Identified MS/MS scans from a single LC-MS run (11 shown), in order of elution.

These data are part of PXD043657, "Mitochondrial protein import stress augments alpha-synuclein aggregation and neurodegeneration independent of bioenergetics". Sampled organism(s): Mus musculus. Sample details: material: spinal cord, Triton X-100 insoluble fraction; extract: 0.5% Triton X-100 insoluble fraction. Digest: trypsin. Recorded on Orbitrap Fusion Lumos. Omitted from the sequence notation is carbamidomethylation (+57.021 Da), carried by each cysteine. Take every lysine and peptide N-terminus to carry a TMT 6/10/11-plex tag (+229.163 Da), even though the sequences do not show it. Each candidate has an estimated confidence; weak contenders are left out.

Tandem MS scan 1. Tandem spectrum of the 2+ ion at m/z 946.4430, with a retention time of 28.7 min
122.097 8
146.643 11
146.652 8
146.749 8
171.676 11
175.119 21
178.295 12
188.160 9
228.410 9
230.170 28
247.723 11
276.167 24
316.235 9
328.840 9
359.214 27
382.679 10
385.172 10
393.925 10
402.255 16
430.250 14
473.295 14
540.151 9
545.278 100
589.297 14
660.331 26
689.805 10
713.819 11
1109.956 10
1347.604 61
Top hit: EADPGETSSEAPSETR (strong, 90%)
Explained peaks: 175.12 = y1 | 230.17 = intact tag | 276.17 = y2 | 359.21 = b1 | 385.17 = PGET internal | 402.26 = a2 | 430.25 = b2 | 545.28 = b3 | 589.30 = y5 | 660.33 = y6 | 1347.60 = y13

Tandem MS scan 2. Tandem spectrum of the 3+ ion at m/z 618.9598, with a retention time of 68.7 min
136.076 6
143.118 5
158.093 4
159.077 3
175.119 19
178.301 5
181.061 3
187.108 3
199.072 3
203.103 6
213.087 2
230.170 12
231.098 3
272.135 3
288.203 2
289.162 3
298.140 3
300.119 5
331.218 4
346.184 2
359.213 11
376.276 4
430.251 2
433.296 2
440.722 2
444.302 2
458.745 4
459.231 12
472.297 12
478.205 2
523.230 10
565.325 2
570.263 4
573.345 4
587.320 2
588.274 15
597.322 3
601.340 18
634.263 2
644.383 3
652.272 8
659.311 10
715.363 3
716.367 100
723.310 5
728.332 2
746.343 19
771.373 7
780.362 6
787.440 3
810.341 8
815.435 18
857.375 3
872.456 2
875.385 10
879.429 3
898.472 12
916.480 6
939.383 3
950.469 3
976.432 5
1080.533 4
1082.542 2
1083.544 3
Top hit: ELEDVTESAESM[Oxidation]NR (very strong, 99%)
Explained peaks: 158.09 = y1-NH3 | 159.08 = SA internal | 175.12 = y1 | 203.10 = TE-CO internal | 213.09 = TE-H2O internal | 230.17 = intact tag | 231.10 = TE internal | 272.14 = y2-NH3 | 289.16 = y2 | 331.22 = a1 | 359.21 = b1 | 444.30 = a2 | 459.23 = y4-CH4SO | 472.30 = b2 | 523.23 = y4 | 573.35 = a3 | 588.27 = y5-CH4SO | 601.34 = b3 | 634.26 = y5-H2O | 652.27 = y5 | 659.31 = y6-CH4SO | 716.37 = b4 | 723.31 = y6 | 746.34 = y7-CH4SO | 787.44 = a5 | 810.34 = y7 | 815.44 = b5 | 875.39 = y8-CH4SO | 898.47 = b6-H2O | 916.48 = b6 | 939.38 = y8 | 976.43 = y9-CH4SO

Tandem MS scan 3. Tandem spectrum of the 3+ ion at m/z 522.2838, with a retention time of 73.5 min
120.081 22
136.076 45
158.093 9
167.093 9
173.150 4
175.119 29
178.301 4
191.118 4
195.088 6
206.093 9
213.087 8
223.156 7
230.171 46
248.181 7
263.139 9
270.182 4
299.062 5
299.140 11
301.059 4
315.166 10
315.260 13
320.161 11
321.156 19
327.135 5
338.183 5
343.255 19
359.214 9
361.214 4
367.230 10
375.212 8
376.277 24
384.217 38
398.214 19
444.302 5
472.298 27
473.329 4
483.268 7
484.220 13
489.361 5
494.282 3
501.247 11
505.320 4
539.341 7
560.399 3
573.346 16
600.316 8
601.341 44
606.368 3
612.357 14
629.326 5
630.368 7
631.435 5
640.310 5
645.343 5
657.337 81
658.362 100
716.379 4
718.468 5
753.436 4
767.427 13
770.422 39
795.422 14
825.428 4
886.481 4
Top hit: IEEGHIGVYYR (very strong, 99%)
Explained peaks: 136.08 = imm(Y) | 158.09 = y1-NH3 | 167.09 = GH-CO internal | 175.12 = y1 | 195.09 = GH internal | 230.17 = intact tag | 263.14 = VY internal | 270.18 = IGV internal | 299.14 = YY-CO internal | 315.26 = a1 | 320.16 = GVY internal | 321.16 = y2-NH3 | 327.14 = YY internal | 338.18 = y2 | 343.26 = b1 | 398.21 = b5++ | 444.30 = a2 | 472.30 = b2 | 483.27 = b7++ | 484.22 = y3-NH3 | 501.25 = y3 | 573.35 = a3 | 600.32 = y4 | 601.34 = b3 | 630.37 = a4 | 640.31 = y5-NH3 | 657.34 = y5 | 658.36 = b4 | 767.43 = a5 | 770.42 = y6 | 795.42 = b5

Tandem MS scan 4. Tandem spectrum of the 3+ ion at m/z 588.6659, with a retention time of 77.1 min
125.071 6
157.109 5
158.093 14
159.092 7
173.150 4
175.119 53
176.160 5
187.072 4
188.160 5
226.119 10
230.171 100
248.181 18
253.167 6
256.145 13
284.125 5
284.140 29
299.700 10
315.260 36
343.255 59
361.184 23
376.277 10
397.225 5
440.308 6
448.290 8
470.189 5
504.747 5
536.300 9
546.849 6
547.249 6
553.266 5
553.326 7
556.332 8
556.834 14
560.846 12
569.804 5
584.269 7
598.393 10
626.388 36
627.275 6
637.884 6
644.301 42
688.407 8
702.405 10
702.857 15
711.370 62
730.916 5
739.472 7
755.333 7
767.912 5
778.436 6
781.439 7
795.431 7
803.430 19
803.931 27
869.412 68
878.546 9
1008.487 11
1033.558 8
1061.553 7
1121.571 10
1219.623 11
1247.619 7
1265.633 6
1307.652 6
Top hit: LPWIRPQPGEGER (very strong, 99%)
Explained peaks: 157.11 = y1-H2O | 158.09 = y1-NH3 | 159.09 = imm(W) | 175.12 = y1 | 187.07 = GE internal | 226.12 = PQ internal | 230.17 = intact tag | 256.15 = PW-CO internal | 284.13 = PGE internal | 284.14 = PW internal | 315.26 = a1 | 343.26 = b1 | 361.18 = y3 | 397.23 = PWI internal | 440.31 = b2 | 448.29 = b5++ | 470.19 = PGEGE internal | 504.75 = y9-NH3++ | 547.25 = y5 | 553.33 = PWIR internal | 560.85 = b7++ | 569.80 = y10++ | 598.39 = a3 | 626.39 = b3 | 627.28 = y6-NH3 | 637.88 = b9++ | 644.30 = y6 | 702.41 = b10++ | 702.86 = y12-NH3++ | 711.37 = y12++ | 730.92 = b11++ | 739.47 = b4 | 755.33 = y7-NH3 | 778.44 = PWIRPQ internal | 795.43 = b12++ | 869.41 = y8 | 878.55 = b5-NH3 | 1008.49 = y9-NH3 | 1121.57 = y10-NH3 | 1307.65 = y11-NH3

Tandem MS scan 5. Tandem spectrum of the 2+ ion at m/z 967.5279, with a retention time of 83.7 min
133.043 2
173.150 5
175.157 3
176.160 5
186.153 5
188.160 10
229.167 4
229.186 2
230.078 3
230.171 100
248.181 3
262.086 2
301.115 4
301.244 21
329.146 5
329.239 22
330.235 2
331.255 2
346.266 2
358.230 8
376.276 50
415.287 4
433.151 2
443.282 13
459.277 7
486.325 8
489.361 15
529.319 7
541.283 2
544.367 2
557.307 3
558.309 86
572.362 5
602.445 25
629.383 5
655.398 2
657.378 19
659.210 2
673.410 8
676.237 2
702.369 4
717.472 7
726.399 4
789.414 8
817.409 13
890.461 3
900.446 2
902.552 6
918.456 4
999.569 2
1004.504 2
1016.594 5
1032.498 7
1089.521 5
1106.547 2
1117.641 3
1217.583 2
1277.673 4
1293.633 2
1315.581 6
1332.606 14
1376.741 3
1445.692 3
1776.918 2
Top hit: VNDVCTNGQDLIK (very strong, 99%)
Explained peaks: 133.04 = imm(C(cam)) | 230.08 = ND internal | 230.17 = intact tag | 262.09 = CT internal | 301.12 = GQD internal | 301.24 = a1 | 329.15 = NDV internal | 329.24 = b1 | 376.28 = y1 | 415.29 = a2 | 433.15 = CTNG internal | 443.28 = b2 | 489.36 = y2 | 541.28 = b3-NH3 | 558.31 = b3 | 602.45 = y3 | 629.38 = a4 | 657.38 = b4 | 717.47 = y4 | 789.41 = a5 | 817.41 = b5 | 890.46 = a6 | 900.45 = b6-H2O | 902.55 = y6 | 918.46 = b6 | 999.57 = y7-NH3 | 1004.50 = a7 | 1016.59 = y7 | 1032.50 = b7 | 1089.52 = b8 | 1117.64 = y8 | 1217.58 = b9 | 1277.67 = y9 | 1315.58 = b10-NH3 | 1332.61 = b10 | 1376.74 = y10 | 1445.69 = b11

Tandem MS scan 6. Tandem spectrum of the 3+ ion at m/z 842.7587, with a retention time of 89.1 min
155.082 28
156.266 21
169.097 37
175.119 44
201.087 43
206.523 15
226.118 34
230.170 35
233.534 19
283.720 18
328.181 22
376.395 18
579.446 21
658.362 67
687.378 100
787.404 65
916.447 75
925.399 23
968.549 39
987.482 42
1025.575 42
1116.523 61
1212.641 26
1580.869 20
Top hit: LAEDEEAEQAGEGPALPAGSSLR (strong, 90%)
Explained peaks: 155.08 = GP internal | 169.10 = PA internal | 175.12 = y1 | 201.09 = AE internal | 226.12 = GPA internal | 230.17 = intact tag | 658.36 = b4 | 687.38 = y7 | 787.40 = b5 | 916.45 = b6 | 968.55 = y10 | 987.48 = b7 | 1025.58 = y11 | 1116.52 = b8

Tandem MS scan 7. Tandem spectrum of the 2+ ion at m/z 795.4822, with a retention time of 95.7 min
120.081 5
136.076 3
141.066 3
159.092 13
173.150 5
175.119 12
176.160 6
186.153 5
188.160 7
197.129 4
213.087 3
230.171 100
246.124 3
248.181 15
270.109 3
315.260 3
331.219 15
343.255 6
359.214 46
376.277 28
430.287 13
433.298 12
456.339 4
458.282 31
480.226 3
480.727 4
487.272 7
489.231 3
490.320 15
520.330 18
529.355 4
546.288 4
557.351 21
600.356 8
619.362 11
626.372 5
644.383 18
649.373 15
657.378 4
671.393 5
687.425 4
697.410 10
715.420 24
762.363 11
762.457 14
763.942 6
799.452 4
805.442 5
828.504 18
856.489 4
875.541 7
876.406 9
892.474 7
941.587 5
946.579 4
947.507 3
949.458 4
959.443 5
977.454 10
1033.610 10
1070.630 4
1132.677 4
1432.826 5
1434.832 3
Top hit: EVVSAIIESGK (very strong, 99%)
Explained peaks: 230.17 = intact tag | 331.22 = a1 | 359.21 = b1 | 376.28 = y1 | 430.29 = a2 | 433.30 = y2 | 458.28 = b2 | 520.33 = y3 | 529.36 = a3 | 557.35 = b3 | 626.37 = b4-H2O | 644.38 = b4 | 649.37 = y4 | 687.43 = a5 | 697.41 = b5-H2O | 715.42 = b5 | 762.46 = y5 | 828.50 = b6 | 875.54 = y6 | 941.59 = b7 | 946.58 = y7 | 1033.61 = y8 | 1070.63 = b8 | 1132.68 = y9

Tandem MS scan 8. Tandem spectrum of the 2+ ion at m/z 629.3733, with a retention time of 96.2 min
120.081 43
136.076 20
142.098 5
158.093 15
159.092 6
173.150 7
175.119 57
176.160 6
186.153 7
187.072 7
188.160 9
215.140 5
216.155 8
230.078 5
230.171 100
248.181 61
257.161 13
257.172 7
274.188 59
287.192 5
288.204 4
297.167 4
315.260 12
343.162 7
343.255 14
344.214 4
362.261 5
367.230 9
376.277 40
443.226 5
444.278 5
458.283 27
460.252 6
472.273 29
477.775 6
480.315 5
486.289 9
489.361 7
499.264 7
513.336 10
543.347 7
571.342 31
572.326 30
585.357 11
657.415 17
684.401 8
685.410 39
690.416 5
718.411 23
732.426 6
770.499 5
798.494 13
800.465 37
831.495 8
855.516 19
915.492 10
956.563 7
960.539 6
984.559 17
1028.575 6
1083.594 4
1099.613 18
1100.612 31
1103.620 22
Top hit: LDNLLGEVR (very strong, 99%)
Explained peaks: 158.09 = y1-NH3 | 175.12 = y1 | 230.17 = intact tag | 257.16 = y2-NH3 | 274.19 = y2 | 315.26 = a1 | 343.16 = DNL internal | 343.26 = b1 | 443.23 = y4-NH3 | 458.28 = b2 | 460.25 = y4 | 572.33 = b3 | 657.42 = a4 | 685.41 = b4 | 770.50 = a5 | 798.49 = b5 | 800.47 = y7 | 855.52 = b6 | 915.49 = y8 | 956.56 = a7 | 984.56 = b7

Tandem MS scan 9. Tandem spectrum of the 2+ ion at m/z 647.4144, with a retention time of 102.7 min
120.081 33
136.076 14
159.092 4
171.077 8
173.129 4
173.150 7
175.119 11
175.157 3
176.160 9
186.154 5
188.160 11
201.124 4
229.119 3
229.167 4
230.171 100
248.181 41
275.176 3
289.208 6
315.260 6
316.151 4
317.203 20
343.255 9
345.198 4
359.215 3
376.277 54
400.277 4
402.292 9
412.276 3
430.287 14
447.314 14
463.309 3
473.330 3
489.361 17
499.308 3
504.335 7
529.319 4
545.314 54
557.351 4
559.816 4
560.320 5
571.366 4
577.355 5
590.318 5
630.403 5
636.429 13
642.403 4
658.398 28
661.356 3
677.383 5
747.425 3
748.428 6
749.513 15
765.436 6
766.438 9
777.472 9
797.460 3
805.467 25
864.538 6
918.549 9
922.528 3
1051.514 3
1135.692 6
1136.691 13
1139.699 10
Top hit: SLDLFIK (very strong, 99%)
Explained peaks: 120.08 = imm(F) | 201.12 = LD-CO internal | 229.12 = LD internal | 230.17 = intact tag | 289.21 = a1 | 317.20 = b1 | 376.28 = y1 | 402.29 = a2 | 412.28 = b2-H2O | 430.29 = b2 | 489.36 = y2 | 545.31 = b3 | 630.40 = a4 | 636.43 = y3 | 658.40 = b4 | 749.51 = y4 | 777.47 = a5 | 805.47 = b5 | 864.54 = y5 | 918.55 = b6

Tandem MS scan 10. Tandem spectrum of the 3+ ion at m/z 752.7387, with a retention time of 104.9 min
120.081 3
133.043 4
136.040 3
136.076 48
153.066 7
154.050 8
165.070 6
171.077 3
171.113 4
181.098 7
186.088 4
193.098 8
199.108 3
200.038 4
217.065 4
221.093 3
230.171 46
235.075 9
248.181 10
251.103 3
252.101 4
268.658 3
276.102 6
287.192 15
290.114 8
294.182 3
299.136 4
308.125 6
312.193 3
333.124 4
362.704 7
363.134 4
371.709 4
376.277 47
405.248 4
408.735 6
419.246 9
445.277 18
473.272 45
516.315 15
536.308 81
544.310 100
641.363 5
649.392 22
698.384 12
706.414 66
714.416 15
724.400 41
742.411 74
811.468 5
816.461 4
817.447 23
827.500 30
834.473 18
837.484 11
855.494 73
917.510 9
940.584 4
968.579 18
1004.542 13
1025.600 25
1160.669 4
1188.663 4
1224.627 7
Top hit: GWAPTLIGYSM[Oxidation]QGLCK (very strong, 99%)
Explained peaks: 133.04 = imm(C(cam)) | 136.08 = imm(Y) | 171.11 = IG internal | 181.10 = PT-H2O internal | 186.09 = QG internal | 193.10 = GY-CO internal | 199.11 = PT internal | 217.07 = SM[Oxidation]-H2O internal | 221.09 = GY internal | 230.17 = intact tag | 235.08 = SM[Oxidation] internal | 251.10 = YS internal | 268.66 = y2++ | 276.10 = M[Oxidation]Q internal | 287.19 = b1 | 290.11 = GYS-H2O internal | 294.18 = PTL-H2O internal | 308.13 = GYS internal | 312.19 = PTL internal | 333.12 = M[Oxidation]QG internal | 363.13 = SM[Oxidation]Q internal | 376.28 = y1 | 445.28 = a2 | 473.27 = b2 | 516.32 = a3 | 536.31 = y2 | 544.31 = b3 | 641.36 = b4 | 649.39 = y3 | 706.41 = y4 | 714.42 = a5 | 724.40 = b5-H2O | 742.41 = b5 | 817.45 = y5-NH3 | 827.50 = a6 | 834.47 = y5 | 837.48 = b6-H2O | 855.49 = b6 | 917.51 = y6-CH4SO | 940.58 = a7 | 968.58 = b7 | 1004.54 = y7-CH4SO | 1025.60 = b8 | 1160.67 = a9 | 1188.66 = b9 | 1224.63 = y9-CH4SO

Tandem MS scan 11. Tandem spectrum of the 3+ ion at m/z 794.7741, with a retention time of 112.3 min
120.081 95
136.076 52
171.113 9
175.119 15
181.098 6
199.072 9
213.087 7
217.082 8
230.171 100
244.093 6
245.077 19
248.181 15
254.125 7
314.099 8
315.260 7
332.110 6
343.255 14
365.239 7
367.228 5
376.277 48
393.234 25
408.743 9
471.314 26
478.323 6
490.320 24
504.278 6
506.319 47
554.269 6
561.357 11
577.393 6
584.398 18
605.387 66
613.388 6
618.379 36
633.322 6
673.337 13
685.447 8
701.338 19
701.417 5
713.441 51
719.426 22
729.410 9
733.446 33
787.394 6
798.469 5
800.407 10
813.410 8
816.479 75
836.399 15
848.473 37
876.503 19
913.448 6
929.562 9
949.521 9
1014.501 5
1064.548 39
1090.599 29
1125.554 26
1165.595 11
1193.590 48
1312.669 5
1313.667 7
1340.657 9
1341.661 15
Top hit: YLVQDTDEFILPTGANK (very strong, 99%)
Explained peaks: 120.08 = imm(F) | 136.08 = imm(Y) | 199.07 = DT-H2O internal | 217.08 = DT internal | 230.17 = intact tag | 244.09 = QD internal | 245.08 = DE internal | 314.10 = DTD-H2O internal | 332.11 = DTD internal | 365.24 = a1 | 376.28 = y1 | 393.23 = b1 | 408.74 = y6++ | 478.32 = a2 | 490.32 = y2 | 506.32 = b2 | 561.36 = y3 | 577.39 = a3 | 605.39 = b3 | 618.38 = y4 | 701.42 = y5-H2O | 719.43 = y5 | 733.45 = b4 | 798.47 = y6-H2O | 816.48 = y6 | 848.47 = b5 | 929.56 = y7 | 949.52 = b6 | 1064.55 = b7 | 1165.60 = a8 | 1193.59 = b8 | 1312.67 = a9 | 1313.67 = a9 isotope | 1340.66 = b9
Probably co-isolated: LQLEYVDVVFANRPDPNTPM[Oxidation]EETVR/4 at m/z 795.16, with 175.12 = y1 | 471.31 = b2 | 504.28 = y4 | 584.40 = b3 | 633.32 = y5 | 713.44 = b4 | 876.50 = b5 | 1090.60 = b7